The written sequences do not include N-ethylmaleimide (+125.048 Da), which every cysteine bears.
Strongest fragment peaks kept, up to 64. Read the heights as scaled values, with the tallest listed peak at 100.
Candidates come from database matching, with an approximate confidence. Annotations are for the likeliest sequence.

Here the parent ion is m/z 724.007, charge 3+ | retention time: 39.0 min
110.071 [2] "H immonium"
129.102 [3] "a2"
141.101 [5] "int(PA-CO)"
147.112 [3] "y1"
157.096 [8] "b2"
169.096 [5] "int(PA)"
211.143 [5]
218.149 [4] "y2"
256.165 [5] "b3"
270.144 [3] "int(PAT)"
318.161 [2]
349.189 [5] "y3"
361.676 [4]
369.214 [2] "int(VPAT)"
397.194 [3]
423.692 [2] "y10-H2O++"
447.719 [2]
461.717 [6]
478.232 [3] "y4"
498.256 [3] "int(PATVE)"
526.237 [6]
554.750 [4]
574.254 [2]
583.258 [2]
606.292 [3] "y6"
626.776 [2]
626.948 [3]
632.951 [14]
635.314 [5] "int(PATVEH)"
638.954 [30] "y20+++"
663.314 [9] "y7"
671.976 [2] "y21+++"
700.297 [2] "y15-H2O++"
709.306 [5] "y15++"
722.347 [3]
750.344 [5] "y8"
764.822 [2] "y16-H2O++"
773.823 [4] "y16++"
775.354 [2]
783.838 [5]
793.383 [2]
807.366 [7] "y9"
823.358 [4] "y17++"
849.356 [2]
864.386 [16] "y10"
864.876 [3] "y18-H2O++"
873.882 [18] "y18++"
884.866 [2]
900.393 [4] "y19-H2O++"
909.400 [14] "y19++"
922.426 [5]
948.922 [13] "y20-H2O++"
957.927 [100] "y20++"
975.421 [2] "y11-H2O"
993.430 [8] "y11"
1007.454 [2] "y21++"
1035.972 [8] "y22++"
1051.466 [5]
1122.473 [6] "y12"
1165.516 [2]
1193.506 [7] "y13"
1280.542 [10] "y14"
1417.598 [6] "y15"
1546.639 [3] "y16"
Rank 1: VGVPATVEHSAEEGGSGGAEMAK
Estimated confidence: confident
Alternatives: none close
PTMs: none
Theoretical neutral mass: 2169.0008 Da
Share of listed intensity explained: 81%
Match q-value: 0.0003
Neutral mass: 2168.999 Da

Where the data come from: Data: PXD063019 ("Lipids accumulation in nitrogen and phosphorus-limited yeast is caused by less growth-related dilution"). Species listed for the study: Yarrowia lipolytica and Rhodotorula toruloides. Protease for the digest: trypsin. Fragmented using HCD.